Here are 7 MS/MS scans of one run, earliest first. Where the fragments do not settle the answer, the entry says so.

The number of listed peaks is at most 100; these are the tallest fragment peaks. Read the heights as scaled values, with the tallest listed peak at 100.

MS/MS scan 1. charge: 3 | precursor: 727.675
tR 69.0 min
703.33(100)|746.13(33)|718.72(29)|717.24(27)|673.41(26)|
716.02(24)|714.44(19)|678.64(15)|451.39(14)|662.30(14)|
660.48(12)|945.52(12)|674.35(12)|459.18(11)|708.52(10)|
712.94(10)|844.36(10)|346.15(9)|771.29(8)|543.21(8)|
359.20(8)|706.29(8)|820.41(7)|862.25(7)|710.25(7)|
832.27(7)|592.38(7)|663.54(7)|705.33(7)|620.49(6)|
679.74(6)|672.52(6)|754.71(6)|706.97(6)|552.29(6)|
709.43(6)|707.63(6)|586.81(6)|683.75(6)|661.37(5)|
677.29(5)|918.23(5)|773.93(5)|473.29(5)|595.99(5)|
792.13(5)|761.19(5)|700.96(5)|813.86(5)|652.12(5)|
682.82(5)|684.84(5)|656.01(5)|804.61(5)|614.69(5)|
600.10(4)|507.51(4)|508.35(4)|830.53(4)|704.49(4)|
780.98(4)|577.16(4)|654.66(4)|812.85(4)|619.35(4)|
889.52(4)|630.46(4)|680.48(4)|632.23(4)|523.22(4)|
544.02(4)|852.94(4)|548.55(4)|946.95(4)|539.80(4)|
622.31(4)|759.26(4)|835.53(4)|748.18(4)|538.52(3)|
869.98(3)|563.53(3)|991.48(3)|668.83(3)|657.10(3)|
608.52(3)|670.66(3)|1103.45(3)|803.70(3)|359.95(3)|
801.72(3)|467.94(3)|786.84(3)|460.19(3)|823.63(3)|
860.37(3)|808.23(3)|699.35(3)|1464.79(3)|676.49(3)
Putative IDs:
* (+304.21)-SS(+79.97)SDALSASFNGDVLGNR | 35%
* (+304.21)-SSS(+79.97)DALSASFNGDVLGNR | 30%
* (+304.21)-S(+79.97)SSDALSASFNGDVLGNR | 20%
Matched peaks (best match): 346.15: y3+, 459.18: y4+, 673.41: y6+, 844.36: y8+, 991.48: y9+, 539.80: y10++, 761.19: b4+, 832.27: b5+, 945.52: b6+, 1103.45: b8+, 660.48: b10-H2O++, 717.24: b11-H2O++, 746.13: b12-H2O++, 460.19: y4+ iso1, 674.35: y6+ iso1

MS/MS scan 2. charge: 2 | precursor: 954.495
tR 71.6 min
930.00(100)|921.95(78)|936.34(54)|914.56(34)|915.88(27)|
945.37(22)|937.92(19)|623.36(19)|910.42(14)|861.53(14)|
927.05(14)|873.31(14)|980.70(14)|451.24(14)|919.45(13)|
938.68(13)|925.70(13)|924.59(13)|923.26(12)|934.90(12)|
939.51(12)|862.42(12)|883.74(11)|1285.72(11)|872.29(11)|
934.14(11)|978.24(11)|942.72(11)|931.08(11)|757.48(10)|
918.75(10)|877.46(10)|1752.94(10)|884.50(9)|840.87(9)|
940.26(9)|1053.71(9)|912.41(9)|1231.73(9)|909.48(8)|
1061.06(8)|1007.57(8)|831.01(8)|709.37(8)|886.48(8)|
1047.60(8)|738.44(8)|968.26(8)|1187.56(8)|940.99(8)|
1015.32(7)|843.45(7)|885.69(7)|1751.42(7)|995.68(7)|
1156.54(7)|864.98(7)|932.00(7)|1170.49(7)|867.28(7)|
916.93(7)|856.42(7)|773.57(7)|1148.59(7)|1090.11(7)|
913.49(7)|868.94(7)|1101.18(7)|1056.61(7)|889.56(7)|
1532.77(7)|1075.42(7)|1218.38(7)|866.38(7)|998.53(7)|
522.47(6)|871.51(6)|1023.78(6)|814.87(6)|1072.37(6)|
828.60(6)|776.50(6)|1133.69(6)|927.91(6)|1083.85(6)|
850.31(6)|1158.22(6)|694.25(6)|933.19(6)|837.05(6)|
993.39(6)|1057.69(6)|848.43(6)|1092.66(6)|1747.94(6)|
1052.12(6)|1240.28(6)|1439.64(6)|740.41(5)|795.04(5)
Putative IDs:
* (+304.21)-AAY(+79.97)FGIYDTAK(+304.21) | 45%
* (+304.21)-AAYFGIY(+79.97)DTAK(+304.21) | 45%
Matched peaks (best match): 451.24: y1+, 522.47: y2+, 623.36: y3+, 738.44: y4+, 1532.77: y10+, 1007.57: b6+, 1170.49: b7+, 1285.72: b8+, 1439.64: b10-H2O+, 866.38: a5+, 945.37: parent-H2O++

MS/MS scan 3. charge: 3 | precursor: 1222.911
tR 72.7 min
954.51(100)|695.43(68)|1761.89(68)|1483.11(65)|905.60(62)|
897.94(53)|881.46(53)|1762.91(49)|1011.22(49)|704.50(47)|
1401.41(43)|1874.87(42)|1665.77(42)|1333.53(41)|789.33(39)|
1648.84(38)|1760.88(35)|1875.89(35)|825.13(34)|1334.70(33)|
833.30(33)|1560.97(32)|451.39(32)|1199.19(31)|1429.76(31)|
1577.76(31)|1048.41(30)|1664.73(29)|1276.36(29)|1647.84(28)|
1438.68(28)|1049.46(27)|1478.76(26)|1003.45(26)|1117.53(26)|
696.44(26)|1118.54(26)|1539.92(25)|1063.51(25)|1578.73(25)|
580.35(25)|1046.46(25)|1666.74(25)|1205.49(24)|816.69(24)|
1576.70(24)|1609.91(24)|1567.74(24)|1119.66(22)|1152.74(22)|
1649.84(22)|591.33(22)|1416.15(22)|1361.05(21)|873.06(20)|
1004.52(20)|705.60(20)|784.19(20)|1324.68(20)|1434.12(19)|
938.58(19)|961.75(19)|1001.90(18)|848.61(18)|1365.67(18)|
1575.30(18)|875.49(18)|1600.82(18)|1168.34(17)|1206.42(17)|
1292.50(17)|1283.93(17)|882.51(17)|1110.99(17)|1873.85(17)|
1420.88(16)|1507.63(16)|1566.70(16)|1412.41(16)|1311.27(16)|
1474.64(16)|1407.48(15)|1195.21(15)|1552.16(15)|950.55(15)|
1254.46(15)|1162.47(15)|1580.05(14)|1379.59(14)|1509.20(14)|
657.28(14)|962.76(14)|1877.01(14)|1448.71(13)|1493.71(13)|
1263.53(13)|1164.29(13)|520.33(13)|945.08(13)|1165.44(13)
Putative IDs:
* (+304.21)-SQALGNQNSENEALLEGDDDTLS(+79.97)SVDEK(+304.21) | 85%
* (+304.21)-SQALGNQNSENEALLEGDDDTLSS(+79.97)VDEK(+304.21) | 10%
Matched peaks (best match): 451.39: y1+, 580.35: y2+, 695.43: y3+, 881.46: y5+, 1048.41: y6+, 1664.73: y12+, 1110.99: y17++, 520.33: b2+, 591.33: b3+, 704.50: b4+, 875.49: b6+, 1117.53: b8+, 1576.70: b12+, 1647.84: b13+, 1760.88: b14+, 950.55: y6-H3PO4+, 1474.64: y10-H2O+, 1566.70: y12-H3PO4+, 848.61: y13-H3PO4++, 945.08: y14-H2O++, 961.75: y15-H3PO4++, 1429.76: b11-H2O+, 696.44: y3+ iso1, 705.60: b4+ iso1, 882.51: y5+ iso1

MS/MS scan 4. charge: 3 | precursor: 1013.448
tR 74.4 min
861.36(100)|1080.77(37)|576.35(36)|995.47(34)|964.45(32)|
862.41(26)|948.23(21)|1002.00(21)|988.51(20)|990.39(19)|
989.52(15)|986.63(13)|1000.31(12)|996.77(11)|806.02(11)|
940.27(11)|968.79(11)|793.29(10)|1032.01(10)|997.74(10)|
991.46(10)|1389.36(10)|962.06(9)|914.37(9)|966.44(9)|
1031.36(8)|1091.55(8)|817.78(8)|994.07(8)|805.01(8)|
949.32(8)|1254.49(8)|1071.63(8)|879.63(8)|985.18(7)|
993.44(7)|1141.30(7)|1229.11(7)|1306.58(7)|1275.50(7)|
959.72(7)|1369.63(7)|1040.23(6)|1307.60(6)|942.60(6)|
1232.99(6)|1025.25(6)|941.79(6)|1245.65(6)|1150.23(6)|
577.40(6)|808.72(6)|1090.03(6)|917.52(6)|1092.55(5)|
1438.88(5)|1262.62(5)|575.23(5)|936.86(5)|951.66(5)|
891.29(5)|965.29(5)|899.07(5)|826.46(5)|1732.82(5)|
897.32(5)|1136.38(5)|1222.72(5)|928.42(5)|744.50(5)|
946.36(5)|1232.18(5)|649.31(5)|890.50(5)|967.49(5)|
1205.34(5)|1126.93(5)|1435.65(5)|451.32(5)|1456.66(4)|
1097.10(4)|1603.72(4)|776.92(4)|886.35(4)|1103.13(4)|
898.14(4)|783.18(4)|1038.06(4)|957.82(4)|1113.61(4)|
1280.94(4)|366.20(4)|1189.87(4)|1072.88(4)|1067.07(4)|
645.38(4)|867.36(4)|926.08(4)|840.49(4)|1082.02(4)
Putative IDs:
* (+304.21)-TGLPS(+79.97)GDELDSFETNTEPDC(+57.02)NISR | 98%
Matched peaks: 649.31: y5+, 861.36: y7+, 990.39: y8+, 1091.55: y9+, 1306.58: y11+, 1435.65: y12+, 1071.63: y18++, 1232.18: y21++, 576.35: b3+, 840.49: b5+, 897.32: b6+, 1254.49: b9+, 1369.63: b10+, 1456.66: b11+, 1603.72: b12+, 1732.82: b13+, 917.52: b14++, 1389.36: b22++, 914.37: b7-H3PO4+, 793.29: b12-H2O++, 817.78: b13-H3PO4++, 1080.77: b17-H2O++, 577.40: b3+ iso1, 862.41: y7+ iso1, 991.46: y8+ iso1, 1092.55: y9+ iso1, 1307.60: y11+ iso1

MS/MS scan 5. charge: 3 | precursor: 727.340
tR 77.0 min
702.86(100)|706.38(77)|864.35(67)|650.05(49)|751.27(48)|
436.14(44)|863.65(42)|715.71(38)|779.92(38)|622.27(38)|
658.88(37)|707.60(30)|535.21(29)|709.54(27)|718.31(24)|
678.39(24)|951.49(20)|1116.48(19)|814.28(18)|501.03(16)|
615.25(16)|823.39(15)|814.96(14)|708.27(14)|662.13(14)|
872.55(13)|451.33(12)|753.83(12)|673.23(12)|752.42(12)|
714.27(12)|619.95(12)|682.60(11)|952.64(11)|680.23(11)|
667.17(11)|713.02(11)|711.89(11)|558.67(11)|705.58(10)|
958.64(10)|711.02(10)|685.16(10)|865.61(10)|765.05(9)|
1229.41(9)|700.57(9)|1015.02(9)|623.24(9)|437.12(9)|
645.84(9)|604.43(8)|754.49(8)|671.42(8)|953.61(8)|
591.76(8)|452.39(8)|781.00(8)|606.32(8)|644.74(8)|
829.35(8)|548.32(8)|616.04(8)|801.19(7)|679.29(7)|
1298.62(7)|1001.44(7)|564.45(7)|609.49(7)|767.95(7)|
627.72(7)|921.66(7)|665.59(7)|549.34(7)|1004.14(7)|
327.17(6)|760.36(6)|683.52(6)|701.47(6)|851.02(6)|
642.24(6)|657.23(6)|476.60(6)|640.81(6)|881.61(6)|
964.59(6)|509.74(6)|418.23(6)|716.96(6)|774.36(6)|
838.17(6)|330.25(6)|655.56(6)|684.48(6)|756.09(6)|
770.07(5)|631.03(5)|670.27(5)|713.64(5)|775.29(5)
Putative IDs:
* (+304.21)-LTS(+79.97)DAEDLSLESVC(+57.02)TR | 65%
* (+304.21)-LT(+79.97)SDAEDLSLESVC(+57.02)TR | 30%
Matched peaks (best match): 436.14: y3+, 535.21: y4+, 622.27: y5+, 751.27: y6+, 864.35: y7+, 951.49: y8+, 418.23: b1+, 1001.44: b6+, 1116.48: b7+, 1229.41: b8+, 615.25: b8++, 658.88: b9++, 715.71: b10++, 779.92: b11++, 823.39: b12++, 650.05: b9-H2O++, 706.38: b10-H2O++, 437.12: y3+ iso1, 623.24: y5+ iso1, 752.42: y6+ iso1, 952.64: y8+ iso1

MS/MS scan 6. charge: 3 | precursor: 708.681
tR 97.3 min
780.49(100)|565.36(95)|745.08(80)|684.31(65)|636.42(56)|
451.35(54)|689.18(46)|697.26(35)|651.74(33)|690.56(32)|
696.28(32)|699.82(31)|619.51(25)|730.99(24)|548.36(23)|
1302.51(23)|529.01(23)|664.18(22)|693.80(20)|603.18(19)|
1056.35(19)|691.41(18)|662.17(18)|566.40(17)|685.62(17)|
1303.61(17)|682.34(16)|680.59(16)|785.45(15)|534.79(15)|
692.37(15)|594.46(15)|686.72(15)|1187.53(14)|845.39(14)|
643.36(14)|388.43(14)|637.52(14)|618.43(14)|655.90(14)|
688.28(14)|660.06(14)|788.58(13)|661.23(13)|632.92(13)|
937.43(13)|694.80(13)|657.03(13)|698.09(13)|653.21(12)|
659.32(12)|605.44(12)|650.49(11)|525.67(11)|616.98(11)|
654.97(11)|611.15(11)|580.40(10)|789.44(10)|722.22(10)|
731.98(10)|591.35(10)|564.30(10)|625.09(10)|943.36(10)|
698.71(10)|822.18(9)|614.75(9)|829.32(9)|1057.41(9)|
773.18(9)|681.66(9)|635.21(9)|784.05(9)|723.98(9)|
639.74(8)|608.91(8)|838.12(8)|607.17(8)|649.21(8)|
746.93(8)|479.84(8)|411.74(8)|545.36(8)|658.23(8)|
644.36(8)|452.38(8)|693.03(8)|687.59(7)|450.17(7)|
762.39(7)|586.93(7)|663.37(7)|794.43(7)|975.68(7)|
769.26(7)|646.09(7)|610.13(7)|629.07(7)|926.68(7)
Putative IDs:
* (+304.21)-ENDS(+79.97)LLMDWANK(+304.21) | 99%
Matched peaks: 451.35: y1+, 565.36: y2+, 636.42: y3+, 411.74: y4++, 937.43: y5+, 534.79: y6++, 591.35: y7++, 663.37: b3+, 943.36: b5+, 529.01: b6++, 1187.53: b7+, 594.46: b7++, 1302.51: b8+, 651.74: b8++, 745.08: b9++, 780.49: b10++, 618.43: y3-H2O+, 479.84: b6-H3PO4++, 545.36: b7-H3PO4++, 696.28: b9-H3PO4++, 788.58: b11-H3PO4++, 548.36: b2+ or y2-NH3+, 452.38: y1+ iso1, 566.40: y2+ iso1, 637.52: y3+ iso1, 1303.61: b8+ iso1

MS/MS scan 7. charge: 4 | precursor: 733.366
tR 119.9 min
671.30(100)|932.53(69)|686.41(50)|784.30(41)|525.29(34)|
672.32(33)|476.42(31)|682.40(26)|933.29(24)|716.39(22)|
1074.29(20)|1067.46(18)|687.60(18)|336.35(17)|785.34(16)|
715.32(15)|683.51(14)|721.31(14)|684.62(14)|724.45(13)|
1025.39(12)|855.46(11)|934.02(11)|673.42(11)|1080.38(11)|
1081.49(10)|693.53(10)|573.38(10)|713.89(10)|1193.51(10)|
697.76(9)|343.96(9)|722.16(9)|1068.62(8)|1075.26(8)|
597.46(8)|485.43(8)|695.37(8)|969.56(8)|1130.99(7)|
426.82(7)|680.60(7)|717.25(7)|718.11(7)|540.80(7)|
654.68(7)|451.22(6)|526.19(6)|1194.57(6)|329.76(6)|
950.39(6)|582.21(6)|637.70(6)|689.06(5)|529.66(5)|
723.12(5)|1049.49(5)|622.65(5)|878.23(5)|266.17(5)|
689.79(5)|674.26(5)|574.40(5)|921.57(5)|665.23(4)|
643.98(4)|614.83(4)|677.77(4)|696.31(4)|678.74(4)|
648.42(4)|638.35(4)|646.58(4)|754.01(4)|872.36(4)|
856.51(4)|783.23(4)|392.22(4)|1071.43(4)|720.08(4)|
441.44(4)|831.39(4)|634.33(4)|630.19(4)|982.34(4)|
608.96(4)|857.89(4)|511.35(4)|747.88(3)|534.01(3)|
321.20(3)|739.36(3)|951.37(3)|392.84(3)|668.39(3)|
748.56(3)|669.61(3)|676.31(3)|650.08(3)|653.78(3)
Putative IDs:
* (+304.21)-AQS(+79.97)LPSVPLSC(+57.02)ATYSEALPNWVR | 98%
Matched peaks: 671.30: y5+, 855.46: y7+, 1071.43: y9+, 668.39: y11++, 932.53: y16++, 1067.46: b7+, 686.41: b4-H3PO4+, 950.39: b6-H2O+, 969.56: b7-H3PO4+, 1049.49: b7-H2O+, 713.89: b11-H3PO4++, 336.35: y5++ or b3++, 784.30: b4+ or y6+, 1025.39: y18++ or b17-H3PO4++, 1074.29: y19++ or b17++, 672.32: y5+ iso1, 687.60: b4-H3PO4+ iso1, 856.51: y7+ iso1, 1068.62: b7+ iso1

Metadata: The sample was sourced from Mus musculus. Conditions of this sample: strain: Collaborative Cross strains (mixed in multiplex); material: kidney; treatment: fasted 6 hours; extract: Fe-NTA phosphopeptide enrichment; multiplexed samples: male and female mice of 58 Collaborative Cross strains plus pooled reference. The digestion used trypsin. The fragmentation method was CID. Fragment masses are of low resolution, good to about 0.5 m/z.